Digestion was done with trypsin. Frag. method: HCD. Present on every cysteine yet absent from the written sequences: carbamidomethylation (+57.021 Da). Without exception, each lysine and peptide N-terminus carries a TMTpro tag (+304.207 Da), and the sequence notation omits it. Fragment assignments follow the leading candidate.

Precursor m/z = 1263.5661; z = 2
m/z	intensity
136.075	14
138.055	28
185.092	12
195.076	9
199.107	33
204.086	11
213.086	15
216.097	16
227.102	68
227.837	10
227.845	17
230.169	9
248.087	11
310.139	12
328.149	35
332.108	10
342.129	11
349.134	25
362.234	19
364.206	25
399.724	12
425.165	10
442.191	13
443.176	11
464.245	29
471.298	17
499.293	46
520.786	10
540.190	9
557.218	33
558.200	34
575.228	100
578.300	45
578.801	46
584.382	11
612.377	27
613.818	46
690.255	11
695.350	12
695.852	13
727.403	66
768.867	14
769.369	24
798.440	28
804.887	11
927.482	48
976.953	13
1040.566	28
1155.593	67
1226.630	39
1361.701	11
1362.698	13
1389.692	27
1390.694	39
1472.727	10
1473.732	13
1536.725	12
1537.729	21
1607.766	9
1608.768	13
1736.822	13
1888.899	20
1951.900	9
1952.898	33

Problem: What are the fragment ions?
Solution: 248.09 y2 +ND | 349.13 y3 +T | 575.23 y5 +PE | 690.26 y6 +D | 362.23 b1 +G | 499.29 b2 +H | 612.38 b3 +L | 727.40 b4 +D | 798.44 b5 +A | 927.48 b6 +E | 1040.57 b7 +L | 1155.59 b8 +D | 1226.63 b9 +A | 1389.69 b10 +Y | 695.35 b10^2 | 1536.73 b11 +M(ox) | 768.87 b11^2 | 1607.77 b12 +A | 1951.90 b15 +QTD | 332.11 y3-NH3 | 557.22 y5-H2O | 558.20 y5-NH3 | 1472.73 b11-CH4SO | 471.30 a2 | 584.38 a3 | 1361.70 a10 | 185.09 internal DP-CO | 199.11 internal PE-CO | 213.09 internal DP | 216.10 internal TN | 227.10 internal PE | 310.14 internal PET-H2O | 328.15 internal PET | 342.13 internal DPE | 442.19 internal QTDP | 443.18 internal TDPE | 136.08 immonium Y | 695.85 b10^2 iso1 | 769.37 b11^2 iso1 | 1362.70 a10 iso1 | 1390.69 b10 iso1 | 1473.73 b11-CH4SO iso1 | 1537.73 b11 iso1 | 1608.77 b12 iso1

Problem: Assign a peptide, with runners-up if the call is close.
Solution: GHLDAELDAYM(ox)AQTDPETND (0.99)

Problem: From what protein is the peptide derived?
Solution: Chromatin target of PRMT1 protein (CHTOP, Q9Y3Y2), residues 229 to 248.

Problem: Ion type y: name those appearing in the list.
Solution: y2, y3, y5 and y6.

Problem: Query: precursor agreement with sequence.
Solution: -0.5 ppm, based on a calculated m/z of 1263.5667.